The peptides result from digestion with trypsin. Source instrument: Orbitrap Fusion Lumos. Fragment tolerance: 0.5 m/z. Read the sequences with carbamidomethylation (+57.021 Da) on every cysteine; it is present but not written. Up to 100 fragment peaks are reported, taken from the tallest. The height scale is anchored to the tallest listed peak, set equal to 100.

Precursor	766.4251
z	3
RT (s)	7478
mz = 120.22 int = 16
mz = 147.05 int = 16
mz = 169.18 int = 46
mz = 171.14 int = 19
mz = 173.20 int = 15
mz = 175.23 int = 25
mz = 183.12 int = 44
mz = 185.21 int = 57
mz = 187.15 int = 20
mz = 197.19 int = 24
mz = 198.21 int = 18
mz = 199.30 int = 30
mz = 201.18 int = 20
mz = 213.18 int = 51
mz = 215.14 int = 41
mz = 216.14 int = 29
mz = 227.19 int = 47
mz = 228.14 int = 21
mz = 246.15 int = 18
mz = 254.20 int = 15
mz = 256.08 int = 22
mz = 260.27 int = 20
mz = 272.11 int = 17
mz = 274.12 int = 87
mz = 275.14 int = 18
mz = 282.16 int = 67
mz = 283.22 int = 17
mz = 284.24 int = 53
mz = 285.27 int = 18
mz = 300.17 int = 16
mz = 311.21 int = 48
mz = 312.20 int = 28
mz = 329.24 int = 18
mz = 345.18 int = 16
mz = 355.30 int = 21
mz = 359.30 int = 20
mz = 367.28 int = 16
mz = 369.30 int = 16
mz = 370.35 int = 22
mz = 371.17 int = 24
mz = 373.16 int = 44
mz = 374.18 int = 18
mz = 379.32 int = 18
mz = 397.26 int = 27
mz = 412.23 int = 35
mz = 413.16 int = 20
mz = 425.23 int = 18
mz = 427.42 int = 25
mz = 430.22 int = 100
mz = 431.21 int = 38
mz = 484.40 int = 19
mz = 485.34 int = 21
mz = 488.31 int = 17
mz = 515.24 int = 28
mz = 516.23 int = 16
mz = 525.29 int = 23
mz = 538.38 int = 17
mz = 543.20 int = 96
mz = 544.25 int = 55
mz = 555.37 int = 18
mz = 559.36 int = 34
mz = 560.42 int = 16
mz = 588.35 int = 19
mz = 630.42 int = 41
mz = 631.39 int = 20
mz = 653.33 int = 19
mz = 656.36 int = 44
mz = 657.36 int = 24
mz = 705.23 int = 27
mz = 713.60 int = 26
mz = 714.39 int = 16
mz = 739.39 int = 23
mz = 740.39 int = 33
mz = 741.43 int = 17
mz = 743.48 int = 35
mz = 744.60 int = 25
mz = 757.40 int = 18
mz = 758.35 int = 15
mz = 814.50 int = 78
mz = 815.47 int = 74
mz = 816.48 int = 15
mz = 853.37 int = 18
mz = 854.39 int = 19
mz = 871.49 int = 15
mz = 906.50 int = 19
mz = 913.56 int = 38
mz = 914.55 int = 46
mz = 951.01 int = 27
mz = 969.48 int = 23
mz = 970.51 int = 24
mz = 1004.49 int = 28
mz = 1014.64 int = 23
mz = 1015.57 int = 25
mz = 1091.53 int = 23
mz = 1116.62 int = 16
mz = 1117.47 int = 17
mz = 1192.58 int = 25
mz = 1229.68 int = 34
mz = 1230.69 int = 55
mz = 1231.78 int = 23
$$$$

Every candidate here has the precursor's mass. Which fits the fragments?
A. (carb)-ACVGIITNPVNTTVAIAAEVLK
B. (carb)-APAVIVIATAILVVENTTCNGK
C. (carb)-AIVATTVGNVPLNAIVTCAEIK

Pick A, (carb)-ACVGIITNPVNTTVAIAAEVLK. b and y ions matched to peaks: 19 for A, 4 for B and 9 for C.

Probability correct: 0.85
Assigned peaks: {"y1": 147.05, "y2": 260.27, "y3": 359.30, "y4": 488.31, "y5": 559.36, "y5 M+1": 560.42, "y6": 630.42, "y6 M+1": 631.39, "y14++": 713.60, "b7-H2O": 740.39, "b7-H2O M+1": 741.43, "y7": 743.48, "y8": 814.50, "b8-H2O": 854.39, "y9": 913.56, "b9": 969.48, "y10": 1014.64, "y12": 1229.68}